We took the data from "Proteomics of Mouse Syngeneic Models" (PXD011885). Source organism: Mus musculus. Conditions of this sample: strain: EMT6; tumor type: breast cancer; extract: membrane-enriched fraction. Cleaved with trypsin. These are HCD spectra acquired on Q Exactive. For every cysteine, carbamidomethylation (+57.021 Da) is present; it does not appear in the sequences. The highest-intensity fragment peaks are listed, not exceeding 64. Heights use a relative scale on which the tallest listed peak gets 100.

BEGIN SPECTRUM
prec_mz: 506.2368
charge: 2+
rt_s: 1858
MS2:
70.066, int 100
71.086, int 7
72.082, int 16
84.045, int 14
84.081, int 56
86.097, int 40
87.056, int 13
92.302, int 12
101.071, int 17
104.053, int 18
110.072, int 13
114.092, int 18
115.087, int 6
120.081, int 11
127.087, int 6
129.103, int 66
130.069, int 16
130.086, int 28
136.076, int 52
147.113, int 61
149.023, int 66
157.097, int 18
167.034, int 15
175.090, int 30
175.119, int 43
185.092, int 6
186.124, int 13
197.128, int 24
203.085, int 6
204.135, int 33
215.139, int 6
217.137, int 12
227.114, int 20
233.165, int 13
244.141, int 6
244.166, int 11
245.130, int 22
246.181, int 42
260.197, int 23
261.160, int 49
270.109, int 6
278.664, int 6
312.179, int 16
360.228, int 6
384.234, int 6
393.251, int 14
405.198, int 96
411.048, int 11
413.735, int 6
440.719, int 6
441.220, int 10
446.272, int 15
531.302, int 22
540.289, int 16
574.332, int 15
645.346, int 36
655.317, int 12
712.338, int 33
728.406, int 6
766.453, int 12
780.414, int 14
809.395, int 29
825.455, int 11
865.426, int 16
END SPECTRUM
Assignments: 70.066 [immonium P], 405.198 [y7++], 175.119 [y1], 712.338 [y6], 175.090 [a2], 809.395 [y7], 104.053 [immonium M], 540.289 [y4], 72.082 [immonium V], 312.179 [y2], 84.045 [immonium E-H2O], 110.072 [immonium H], 655.317 [y5], 441.220 [y3], 203.085 [b2], 270.109 [internal-PGD], 440.719 [y8++]
Ranking:
1. MAPGDVEHR | confident, 99%
Theoretical neutral mass: 1010.4604 Da; Error: -1.3 ppm; Cleavages seen: 8 of 8; Protein match: Sodium-dependent phosphate transporter 1 (Slc20a1, Q61609); Taxon: Mus musculus; Neutral mass: 1010.459 Da; Order not shown by the fragments: none